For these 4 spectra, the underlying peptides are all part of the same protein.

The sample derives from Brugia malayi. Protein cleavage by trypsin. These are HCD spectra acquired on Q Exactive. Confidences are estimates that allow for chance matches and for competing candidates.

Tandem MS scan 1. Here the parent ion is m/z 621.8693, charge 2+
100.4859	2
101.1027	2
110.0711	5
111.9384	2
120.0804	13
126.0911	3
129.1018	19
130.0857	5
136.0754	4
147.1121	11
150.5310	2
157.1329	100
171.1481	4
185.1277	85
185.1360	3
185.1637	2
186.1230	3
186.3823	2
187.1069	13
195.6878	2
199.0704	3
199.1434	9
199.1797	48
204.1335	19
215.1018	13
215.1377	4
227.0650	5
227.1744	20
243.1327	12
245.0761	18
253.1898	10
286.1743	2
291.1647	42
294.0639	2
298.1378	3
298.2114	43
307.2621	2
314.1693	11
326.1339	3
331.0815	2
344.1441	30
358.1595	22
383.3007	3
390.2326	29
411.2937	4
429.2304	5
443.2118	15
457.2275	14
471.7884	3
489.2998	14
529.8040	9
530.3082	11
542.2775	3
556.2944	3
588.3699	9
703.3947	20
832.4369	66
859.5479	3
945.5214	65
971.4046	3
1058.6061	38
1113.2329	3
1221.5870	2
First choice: ALIIEDVVVSGK 0.99
Annotated peaks:
- y1, 147.1121
- y2, 204.1335
- y3, 291.1647
- y4, 390.2326
- y5, 489.2998
- y6, 588.3699
- y7, 703.3947
- y8, 832.4369
- y9, 945.5214
- y10, 1058.6061
- y10 2+, 529.8040
- b2, 185.1277
- b3, 298.2114
- b4, 411.2937
- y1-H2O, 129.1018
- y1-NH3, 130.0857
- y2-H2O, 186.1230
- y2-NH3, 187.1069
- y6-NH3 2+, 286.1743
- a2, 157.1329
- a4, 383.3007
- int. VV-CO, 171.1481
- int. VV, 199.1434
- int. LI-CO, 199.1797
- int. DV, 215.1018
- int. IE-CO, 215.1377
- int. ED-H2O, 227.0650
- int. LI, 227.1744
- int. IE, 243.1327
- int. ED, 245.0761
- int. DVV, 314.1693
- int. EDV-H2O, 326.1339
- int. EDV, 344.1441
- int. IED, 358.1595
- int. EDVV, 443.2118
- int. IEDV, 457.2275
- y10 2+ 13C, 530.3082

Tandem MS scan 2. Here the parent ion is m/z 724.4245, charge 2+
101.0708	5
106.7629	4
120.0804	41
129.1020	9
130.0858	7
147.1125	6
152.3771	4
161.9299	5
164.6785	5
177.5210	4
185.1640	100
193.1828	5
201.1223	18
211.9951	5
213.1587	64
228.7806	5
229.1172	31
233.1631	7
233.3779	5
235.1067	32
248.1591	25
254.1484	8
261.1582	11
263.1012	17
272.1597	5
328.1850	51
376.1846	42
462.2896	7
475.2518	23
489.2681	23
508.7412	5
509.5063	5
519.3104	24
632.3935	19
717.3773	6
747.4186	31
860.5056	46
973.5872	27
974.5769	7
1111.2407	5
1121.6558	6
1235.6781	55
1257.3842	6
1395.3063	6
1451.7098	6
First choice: VLDFLIDIGTITK 0.99
Annotated peaks:
- y1, 147.1125
- y2, 248.1591
- y4, 462.2896
- y5, 519.3104
- y6, 632.3935
- y7, 747.4186
- y8, 860.5056
- y9, 973.5872
- y11, 1235.6781
- b2, 213.1587
- b3, 328.1850
- b4, 475.2518
- y1-H2O, 129.1020
- y1-NH3, 130.0858
- a2, 185.1640
- int. LD-CO, 201.1223
- int. LD, 229.1172
- int. FL-CO, 233.1631
- int. DF-CO, 235.1067
- int. IGT-H2O, 254.1484
- int. FL, 261.1582
- int. DF, 263.1012
- int. IGT, 272.1597
- int. LDF, 376.1846
- int. LDFL, 489.2681
- imm F, 120.0804

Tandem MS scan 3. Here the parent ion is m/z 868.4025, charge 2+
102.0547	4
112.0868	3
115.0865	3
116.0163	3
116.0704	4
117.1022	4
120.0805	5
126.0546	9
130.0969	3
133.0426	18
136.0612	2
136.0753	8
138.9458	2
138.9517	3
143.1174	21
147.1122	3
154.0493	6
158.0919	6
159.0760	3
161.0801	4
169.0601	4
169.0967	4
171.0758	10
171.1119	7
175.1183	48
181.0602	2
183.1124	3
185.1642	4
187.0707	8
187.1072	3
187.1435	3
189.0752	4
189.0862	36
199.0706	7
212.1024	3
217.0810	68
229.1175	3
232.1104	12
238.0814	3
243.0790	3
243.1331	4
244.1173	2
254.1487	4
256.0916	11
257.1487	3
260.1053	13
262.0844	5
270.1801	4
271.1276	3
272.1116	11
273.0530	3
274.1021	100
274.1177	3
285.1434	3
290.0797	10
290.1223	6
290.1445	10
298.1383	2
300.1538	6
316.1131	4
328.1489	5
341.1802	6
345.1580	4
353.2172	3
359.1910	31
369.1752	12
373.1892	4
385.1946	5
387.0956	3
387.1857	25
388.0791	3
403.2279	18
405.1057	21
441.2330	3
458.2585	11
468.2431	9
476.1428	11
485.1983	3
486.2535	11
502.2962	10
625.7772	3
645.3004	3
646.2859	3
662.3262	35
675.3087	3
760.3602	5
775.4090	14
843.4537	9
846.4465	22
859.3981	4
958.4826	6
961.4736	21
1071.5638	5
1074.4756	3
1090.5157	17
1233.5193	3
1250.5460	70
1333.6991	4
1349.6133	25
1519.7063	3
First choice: SEGLVC[Carbamidomethyl]EDAIC[Carbamidomethyl]VLDR 0.99
Annotated peaks:
- y1, 175.1183
- y2, 290.1445
- y3, 403.2279
- y4, 502.2962
- y5, 662.3262
- y6, 775.4090
- y7, 846.4465
- y8, 961.4736
- y9, 1090.5157
- y10, 1250.5460
- y10 2+, 625.7772
- y11, 1349.6133
- y11 2+, 675.3087
- y13, 1519.7063
- y13 2+, 760.3602
- b2, 217.0810
- b3, 274.1021
- b4, 387.1857
- b5, 486.2535
- b6, 646.2859
- b10, 1074.4756
- y1-NH3, 158.0919
- y5-NH3, 645.3004
- y10-NH3, 1233.5193
- b2-H2O, 199.0706
- b3-H2O, 256.0916
- b4-H2O, 369.1752
- b5-H2O, 468.2431
- a2, 189.0862
- a4, 359.1910
- a5, 458.2585
- precursor-H2O 2+, 859.3981
- int. GL-CO, 143.1174
- int. EG-CO, 159.0760
- int. EG-H2O, 169.0601
- int. GL, 171.1119
- int. EG, 187.0707
- int. LD, 229.1175
- int. VC[Carbamidomethyl]-CO, 232.1104
- int. VC[Carbamidomethyl], 260.1053
- int. C[Carbamidomethyl]E-CO, 262.0844
- int. GLV, 270.1801
- int. C[Carbamidomethyl]E, 290.0797
- int. EGL, 300.1538
- int. EDA, 316.1131
- int. AIC[Carbamidomethyl], 345.1580
- int. LVC[Carbamidomethyl], 373.1892
- int. C[Carbamidomethyl]ED-H2O, 387.0956
- int. C[Carbamidomethyl]ED, 405.1057
- int. C[Carbamidomethyl]EDA, 476.1428
- imm E, 102.0547
- imm R-NH3, 112.0868
- imm C(cam), 133.0426

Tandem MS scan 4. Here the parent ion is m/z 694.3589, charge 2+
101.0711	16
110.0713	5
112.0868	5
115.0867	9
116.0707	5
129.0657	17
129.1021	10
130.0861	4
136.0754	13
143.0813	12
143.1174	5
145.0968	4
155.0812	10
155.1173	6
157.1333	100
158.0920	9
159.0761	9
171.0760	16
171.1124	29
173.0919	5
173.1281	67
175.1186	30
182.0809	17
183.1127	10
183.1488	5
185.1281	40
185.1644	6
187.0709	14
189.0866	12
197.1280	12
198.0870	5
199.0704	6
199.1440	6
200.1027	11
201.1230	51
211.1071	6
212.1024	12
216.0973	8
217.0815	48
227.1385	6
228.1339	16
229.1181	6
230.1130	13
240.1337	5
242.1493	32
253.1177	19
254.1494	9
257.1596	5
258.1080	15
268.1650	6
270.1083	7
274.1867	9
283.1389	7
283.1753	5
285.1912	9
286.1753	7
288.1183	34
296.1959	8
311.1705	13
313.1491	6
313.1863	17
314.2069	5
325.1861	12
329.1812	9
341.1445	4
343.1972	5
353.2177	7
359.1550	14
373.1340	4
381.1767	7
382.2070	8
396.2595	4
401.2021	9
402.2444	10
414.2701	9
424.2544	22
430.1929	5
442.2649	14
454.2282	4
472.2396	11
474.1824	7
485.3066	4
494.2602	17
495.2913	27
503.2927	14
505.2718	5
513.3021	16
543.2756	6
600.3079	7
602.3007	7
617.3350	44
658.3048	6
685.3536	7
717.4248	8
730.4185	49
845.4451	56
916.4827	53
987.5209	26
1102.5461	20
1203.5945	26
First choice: AITDAADINTQVR 0.90
Annotated peaks:
- y1, 175.1186
- y2, 274.1867
- y3, 402.2444
- y4, 503.2927
- y5, 617.3350
- y6, 730.4185
- y7, 845.4451
- y8, 916.4827
- y9, 987.5209
- y9 2+, 494.2602
- y10, 1102.5461
- y11, 1203.5945
- y11 2+, 602.3007
- b2, 185.1281
- b3, 286.1753
- b4, 401.2021
- b5, 472.2396
- b6, 543.2756
- b7, 658.3048
- y1-NH3, 158.0920
- y2-NH3, 257.1596
- y5-NH3, 600.3079
- b3-H2O, 268.1650
- b5-H2O, 454.2282
- a2, 157.1333
- precursor-H2O 2+, 685.3536
- int. DAA, 258.1080
- int. TDA-H2O, 270.1083
- int. TDA, 288.1183
- int. INT-H2O, 311.1705
- int. INT, 329.1812
- int. TDAA, 359.1550
- int. DAAD, 373.1340
- imm Q, 101.0711
- imm R-NH3, 112.0868

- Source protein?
  Uridine 5'-monophosphate synthase (bma-umps-1, A0A0J9Y162).

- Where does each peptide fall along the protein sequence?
  ALIIEDVVVSGK (121-132), SEGLVCEDAICVLDR (143-157), VLDFLIDIGTITK (181-193), AITDAADINTQVR (448-460).

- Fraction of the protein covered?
  Together they cover 53 out of 477 residues (11%).